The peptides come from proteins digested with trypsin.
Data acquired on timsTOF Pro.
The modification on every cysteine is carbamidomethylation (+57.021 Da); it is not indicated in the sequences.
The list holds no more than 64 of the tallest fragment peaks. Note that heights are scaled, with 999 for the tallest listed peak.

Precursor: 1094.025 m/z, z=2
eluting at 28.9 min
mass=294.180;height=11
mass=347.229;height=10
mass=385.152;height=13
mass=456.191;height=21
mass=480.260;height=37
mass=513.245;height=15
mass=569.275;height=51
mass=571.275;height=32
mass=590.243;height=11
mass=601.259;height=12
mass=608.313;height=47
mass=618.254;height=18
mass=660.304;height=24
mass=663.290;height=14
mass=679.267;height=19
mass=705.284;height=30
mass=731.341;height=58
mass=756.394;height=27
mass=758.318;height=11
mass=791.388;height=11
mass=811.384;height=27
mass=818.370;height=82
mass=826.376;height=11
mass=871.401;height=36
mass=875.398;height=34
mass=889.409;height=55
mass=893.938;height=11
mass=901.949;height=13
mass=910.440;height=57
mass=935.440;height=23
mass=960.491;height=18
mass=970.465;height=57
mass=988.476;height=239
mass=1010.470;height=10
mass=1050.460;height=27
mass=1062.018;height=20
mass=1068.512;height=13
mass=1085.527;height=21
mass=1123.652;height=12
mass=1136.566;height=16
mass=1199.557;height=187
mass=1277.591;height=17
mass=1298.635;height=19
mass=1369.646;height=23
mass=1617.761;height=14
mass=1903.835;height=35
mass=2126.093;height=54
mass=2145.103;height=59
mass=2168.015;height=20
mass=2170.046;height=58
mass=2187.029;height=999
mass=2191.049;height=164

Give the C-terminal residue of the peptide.
Lysine, written K.

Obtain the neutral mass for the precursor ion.
With 1.00728 as the proton mass, (m/z − 1.00728) × 2 = 2186.035 Da.

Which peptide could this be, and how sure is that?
{"GILSCEASAVPM(ox)AEFQWFK": "99%"}

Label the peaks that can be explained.
294.180: y2, 480.260: y3, 608.313: y4, 1199.557: y9, 1298.635: y10, 1369.646: y11, 1903.835: y16, 660.304: b6, 731.341: b7, 818.370: b8, 889.409: b9, 988.476: b10, 1085.527: b11, 513.245: b5-H2O, 871.401: b9-H2O, 970.465: b10-H2O, 1062.018: precursor-CH4SO^2, 2187.029: precursor